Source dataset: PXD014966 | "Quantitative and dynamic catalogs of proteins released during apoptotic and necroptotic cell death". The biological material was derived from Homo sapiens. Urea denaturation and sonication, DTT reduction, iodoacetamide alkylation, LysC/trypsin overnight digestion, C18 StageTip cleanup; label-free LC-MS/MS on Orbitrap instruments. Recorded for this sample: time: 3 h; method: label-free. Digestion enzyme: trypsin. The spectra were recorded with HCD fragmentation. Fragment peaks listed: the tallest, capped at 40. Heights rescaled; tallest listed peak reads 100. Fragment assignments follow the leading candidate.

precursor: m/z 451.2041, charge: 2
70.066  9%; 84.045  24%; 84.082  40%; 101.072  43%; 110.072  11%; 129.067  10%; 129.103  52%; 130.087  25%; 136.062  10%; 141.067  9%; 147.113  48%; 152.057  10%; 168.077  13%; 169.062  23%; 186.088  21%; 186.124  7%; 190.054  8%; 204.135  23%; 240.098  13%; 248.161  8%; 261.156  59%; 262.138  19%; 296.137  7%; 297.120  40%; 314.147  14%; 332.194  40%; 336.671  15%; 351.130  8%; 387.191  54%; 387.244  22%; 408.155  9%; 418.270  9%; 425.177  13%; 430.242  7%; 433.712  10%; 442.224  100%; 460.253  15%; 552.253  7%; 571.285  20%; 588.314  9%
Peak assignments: 147.113 -> y1 +K; 248.161 -> y2 +T; 336.671 -> y6²⁺; 129.103 -> y1-H2O; 130.087 -> y1-NH3; 84.045 -> imm E-H2O; 84.082 -> imm K-NH3; 110.072 -> imm H
Top candidate: DNHEASTK 0.90
Modified residues: none
Theoretical neutral mass: 900.3937 Da
Bond coverage: 3 of 7
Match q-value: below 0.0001
Protein match: PC4 and SFRS1-interacting protein (PSIP1, O75475)
Stretches of unproven order: D1-N2, H3-S6